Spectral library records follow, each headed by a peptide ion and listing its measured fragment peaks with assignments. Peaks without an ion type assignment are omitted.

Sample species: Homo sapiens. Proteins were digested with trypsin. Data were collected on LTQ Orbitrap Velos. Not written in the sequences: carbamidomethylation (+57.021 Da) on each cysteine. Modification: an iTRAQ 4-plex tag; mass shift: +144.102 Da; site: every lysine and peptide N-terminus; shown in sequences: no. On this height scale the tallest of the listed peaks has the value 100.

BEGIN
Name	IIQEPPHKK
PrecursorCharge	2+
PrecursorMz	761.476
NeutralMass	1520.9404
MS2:
(110.071,14) [imm. H] (145.107,100) [cleaved tag] (207.125,3) [PH-CO internal] (230.199,32) [a1] (235.118,3) [PH internal] (242.150,8) [IQ internal] (258.109,6) [QE internal] (258.194,79) [b1]
(291.215,43) [y1] (332.172,2) [PPH internal] (343.283,4) [a2] (371.278,22) [b2] (399.265,13) [y4²⁺] (410.264,10) [HK internal] (447.793,15) [y5²⁺] (471.341,12) [a3]
(499.337,36) [b3] (503.804,5) [y6-NH3²⁺] (507.317,6) [PHK internal] (563.412,87) [y2] (600.383,5) [a4] (604.368,18) [PPHK internal] (628.378,13) [b4] (700.472,59) [y3]
(797.523,45) [y4] (894.576,49) [y5]
END
Confidence in the match: very high

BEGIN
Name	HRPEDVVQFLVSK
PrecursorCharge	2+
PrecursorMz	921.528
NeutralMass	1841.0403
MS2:
(110.071,24) [imm. H] (112.087,6) [imm. R-NH3] (120.081,34) [imm. F] (145.108,42) [cleaved tag] (227.103,6) [PE internal] (228.134,8) [VQ internal] (233.164,5) [FL-CO internal] (261.161,4) [FL internal]
(276.135,8) [QF internal] (282.168,7) [b1] (291.216,95) [y1] (342.130,14) [PED internal] (360.239,8) [y2-H2O] (378.248,100) [y2] (421.245,12) [b2-NH3] (438.270,21) [b2]
(439.735,20) [b6²⁺] (441.198,9) [PEDV internal] (477.316,32) [y3] (489.269,28) [b7²⁺] (553.299,69) [b8²⁺] (590.401,11) [y4] (626.833,4) [b9²⁺] (627.333,4) [b9²⁺ isotope]
(636.373,6) [a4] (664.369,11) [b4] (737.467,8) [y5] (762.367,13) [b5-NH3] (779.393,47) [b5] (861.433,6) [b6-NH3] (878.460,16) [b6] (949.533,5) [a7]
(977.534,13) [b7]
END
Confidence in the match: very high